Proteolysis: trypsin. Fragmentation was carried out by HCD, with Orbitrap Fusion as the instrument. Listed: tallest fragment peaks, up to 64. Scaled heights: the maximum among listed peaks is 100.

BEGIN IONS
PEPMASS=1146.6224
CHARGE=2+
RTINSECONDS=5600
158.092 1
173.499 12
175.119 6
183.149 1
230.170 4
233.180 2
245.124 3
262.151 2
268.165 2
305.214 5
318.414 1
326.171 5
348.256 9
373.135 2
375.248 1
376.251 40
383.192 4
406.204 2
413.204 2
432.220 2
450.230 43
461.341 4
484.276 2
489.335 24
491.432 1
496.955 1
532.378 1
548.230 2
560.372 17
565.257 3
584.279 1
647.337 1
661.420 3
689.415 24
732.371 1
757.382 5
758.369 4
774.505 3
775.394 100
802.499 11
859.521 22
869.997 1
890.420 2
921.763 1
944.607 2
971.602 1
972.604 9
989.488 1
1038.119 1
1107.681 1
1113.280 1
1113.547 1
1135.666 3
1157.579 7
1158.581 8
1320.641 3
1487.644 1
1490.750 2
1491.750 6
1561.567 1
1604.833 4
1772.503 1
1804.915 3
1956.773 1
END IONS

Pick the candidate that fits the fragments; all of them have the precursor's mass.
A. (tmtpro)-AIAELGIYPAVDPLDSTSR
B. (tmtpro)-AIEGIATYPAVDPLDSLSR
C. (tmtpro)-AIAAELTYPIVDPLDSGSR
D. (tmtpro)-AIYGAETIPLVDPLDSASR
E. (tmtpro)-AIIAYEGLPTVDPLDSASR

A, (tmtpro)-AIAELGIYPAVDPLDSTSR.

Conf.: secure, 99%
Annotation:
175.119,y1
262.151,y2
450.230,y4
565.257,y5
775.394,y7
890.420,y8
989.488,y9
1157.579,y11
1320.641,y12
1490.750,y14
376.251,b1
489.335,b2
560.372,b3
689.415,b4
802.499,b5
859.521,b6
972.604,b7
1135.666,b8
158.092,y1-NH3
245.124,y2-NH3
432.220,y4-H2O
548.230,y5-NH3
757.382,y7-H2O
758.369,y7-NH3
348.256,a1
461.341,a2
532.378,a3
661.420,a4
774.505,a5
944.607,a7
268.165,internal PAV
326.171,internal DPL
383.192,internal PAVD
413.204,internal PLDS
305.214,intact tag
1158.581,y11 M+1